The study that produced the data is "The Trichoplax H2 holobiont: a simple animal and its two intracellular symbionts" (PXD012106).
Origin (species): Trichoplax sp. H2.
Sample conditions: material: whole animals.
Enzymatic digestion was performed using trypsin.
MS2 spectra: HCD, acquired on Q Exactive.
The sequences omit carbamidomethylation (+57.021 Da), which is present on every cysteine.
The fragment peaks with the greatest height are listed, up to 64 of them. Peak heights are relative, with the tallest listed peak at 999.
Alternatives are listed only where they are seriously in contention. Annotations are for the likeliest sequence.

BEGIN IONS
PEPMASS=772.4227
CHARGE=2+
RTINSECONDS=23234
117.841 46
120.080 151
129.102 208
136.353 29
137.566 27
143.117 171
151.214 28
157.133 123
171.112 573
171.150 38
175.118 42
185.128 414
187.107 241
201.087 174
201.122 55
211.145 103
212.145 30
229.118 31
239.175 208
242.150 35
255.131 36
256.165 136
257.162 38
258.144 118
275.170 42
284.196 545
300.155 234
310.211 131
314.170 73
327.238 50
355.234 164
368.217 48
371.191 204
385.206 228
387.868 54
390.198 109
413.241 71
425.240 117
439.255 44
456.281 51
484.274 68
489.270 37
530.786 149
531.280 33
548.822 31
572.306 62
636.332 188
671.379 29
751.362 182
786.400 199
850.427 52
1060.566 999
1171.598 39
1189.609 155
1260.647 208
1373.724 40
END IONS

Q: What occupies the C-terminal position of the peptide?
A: K, lysine.

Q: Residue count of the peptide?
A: The peptide has 14 residues.

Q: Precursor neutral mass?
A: In daltons, 1542.831, from (m/z − 1.00728) × 2.

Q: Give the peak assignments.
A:
y2+: 275.170
y3+: 390.198
y4+: 489.270
y5+: 636.332
y6+: 751.362
y7+: 850.427
y9+: 1060.566
y9++: 530.786
y10+: 1189.609
y11+: 1260.647
y12+: 1373.724
b2+: 171.112
b3+: 284.196
b4+: 355.234
b5+: 484.274
y1-H2O+: 129.102
y2-H2O+: 257.162
y2-NH3+: 258.144
y10-H2O+: 1171.598
a2+: 143.117
a4+: 327.238
a5+: 456.281
int. AL-CO: 157.133
int. AL: 185.128
int. AE: 201.087
int. PL: 211.145
int. ALA: 256.165
int. PLV: 310.211
int. LAE: 314.170
int. ALAE: 385.206
int. PLVD: 425.240
int. EPLV: 439.255
int. PLVDF: 572.306
int. PLVDFV: 671.379
immonium F: 120.080

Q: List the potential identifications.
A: VALAEPLVDFVDQK (high, 99%)

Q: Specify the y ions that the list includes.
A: y2, y3, y4, y5, y6, y7, y9, y10, y11 and y12.

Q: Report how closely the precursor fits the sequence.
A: Against the calculated m/z of 772.4220, the error is +1.0 ppm.

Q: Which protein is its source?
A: type I protein arginine methyltransferase (TRIADDRAFT_49708, B3RLW0, Trichoplax adhaerens), residues 181 to 194.